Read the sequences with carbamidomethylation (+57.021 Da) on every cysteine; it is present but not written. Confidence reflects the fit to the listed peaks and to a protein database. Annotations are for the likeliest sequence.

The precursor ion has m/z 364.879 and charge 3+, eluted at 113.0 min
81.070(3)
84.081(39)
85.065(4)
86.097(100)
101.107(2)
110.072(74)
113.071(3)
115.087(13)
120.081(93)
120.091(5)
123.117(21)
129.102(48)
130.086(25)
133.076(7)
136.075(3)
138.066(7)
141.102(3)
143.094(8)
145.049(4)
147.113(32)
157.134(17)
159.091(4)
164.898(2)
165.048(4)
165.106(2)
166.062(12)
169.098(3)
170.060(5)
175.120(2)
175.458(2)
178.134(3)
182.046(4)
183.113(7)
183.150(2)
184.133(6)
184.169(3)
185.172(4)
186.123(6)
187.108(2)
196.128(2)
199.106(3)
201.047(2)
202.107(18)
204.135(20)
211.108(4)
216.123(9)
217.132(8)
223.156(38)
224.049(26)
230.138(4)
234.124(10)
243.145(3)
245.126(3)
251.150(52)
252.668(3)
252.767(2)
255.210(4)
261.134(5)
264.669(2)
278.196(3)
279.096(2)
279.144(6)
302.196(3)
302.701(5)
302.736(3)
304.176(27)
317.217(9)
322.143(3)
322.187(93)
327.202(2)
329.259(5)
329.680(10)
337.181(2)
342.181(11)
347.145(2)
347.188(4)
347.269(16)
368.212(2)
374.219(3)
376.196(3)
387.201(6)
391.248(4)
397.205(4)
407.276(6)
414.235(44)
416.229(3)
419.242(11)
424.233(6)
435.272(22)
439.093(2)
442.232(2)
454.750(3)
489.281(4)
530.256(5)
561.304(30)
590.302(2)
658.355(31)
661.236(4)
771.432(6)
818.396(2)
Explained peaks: imm(K-17) 84.081, imm(L/I) 86.097, imm(K) 101.107, imm(H) 110.072, imm(F) 120.081, y1-18 129.102, y1-17 130.086, y1 147.113, a2 157.134, N(-nh3)L-28 internal 183.113, y2-18 186.123, y2-17 187.108, y4-17(2+) 199.106, y2 204.135, N(-nh3)L internal 211.108, PF-28 internal 217.132, IH-28 internal 223.156, PF internal 245.126, IH internal 251.150, b3-18 304.176, y3 317.217, b3 322.187, y6(2+) 329.680, y4-17 397.205, a4 407.276, y4 414.235, b4 435.272, y8(2+) 454.750, y5 561.304, y6 658.355, y7 771.432
Peptide matches:
#1 AIHIPFN(-nh3)LGK (prob. 75%)

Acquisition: The study's record names Caenorhabditis elegans and Homo sapiens. The protein sample was treated with trypsin for digestion. Fragment spectra were generated by HCD and measured on Q Exactive HF.